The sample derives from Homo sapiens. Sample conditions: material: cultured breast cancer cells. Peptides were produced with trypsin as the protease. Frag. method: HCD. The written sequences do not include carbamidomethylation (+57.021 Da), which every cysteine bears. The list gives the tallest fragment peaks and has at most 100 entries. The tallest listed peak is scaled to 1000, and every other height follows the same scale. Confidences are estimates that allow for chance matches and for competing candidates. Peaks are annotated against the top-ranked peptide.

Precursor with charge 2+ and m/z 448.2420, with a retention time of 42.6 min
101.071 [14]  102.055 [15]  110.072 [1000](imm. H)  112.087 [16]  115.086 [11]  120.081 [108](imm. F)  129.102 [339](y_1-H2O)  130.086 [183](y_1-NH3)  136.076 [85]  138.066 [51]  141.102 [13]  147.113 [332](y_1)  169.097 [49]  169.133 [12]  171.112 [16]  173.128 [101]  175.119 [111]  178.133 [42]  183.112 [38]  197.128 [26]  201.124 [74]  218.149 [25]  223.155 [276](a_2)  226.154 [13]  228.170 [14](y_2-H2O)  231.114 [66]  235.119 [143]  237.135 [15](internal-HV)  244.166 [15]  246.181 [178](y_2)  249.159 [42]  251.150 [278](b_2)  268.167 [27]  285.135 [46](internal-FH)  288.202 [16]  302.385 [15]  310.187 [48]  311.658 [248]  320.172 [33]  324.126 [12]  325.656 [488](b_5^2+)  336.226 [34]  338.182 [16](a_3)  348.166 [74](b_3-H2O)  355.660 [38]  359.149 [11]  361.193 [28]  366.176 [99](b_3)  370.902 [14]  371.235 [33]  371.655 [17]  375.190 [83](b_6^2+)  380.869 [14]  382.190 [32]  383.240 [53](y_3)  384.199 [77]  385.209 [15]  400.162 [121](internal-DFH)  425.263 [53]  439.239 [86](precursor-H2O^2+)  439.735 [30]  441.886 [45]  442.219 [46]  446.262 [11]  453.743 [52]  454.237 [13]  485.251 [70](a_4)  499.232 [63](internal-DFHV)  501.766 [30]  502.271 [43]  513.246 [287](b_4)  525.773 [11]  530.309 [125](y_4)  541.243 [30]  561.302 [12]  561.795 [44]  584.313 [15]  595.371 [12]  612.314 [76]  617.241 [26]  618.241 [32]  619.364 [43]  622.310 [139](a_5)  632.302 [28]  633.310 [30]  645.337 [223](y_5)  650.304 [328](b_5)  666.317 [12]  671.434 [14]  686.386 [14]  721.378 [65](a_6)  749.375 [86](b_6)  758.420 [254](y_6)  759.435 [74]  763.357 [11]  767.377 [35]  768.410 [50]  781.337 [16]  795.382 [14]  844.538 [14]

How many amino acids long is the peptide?
A total of 7 residues.

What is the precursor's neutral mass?
A neutral mass of 894.469 Da follows from (m/z − 1.00728) × 2.

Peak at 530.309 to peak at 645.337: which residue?
The distance between the peaks is 115.028, which fits the residue mass of aspartate (D), 115.027.

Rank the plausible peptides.
1) HLDFHVK | high, 99%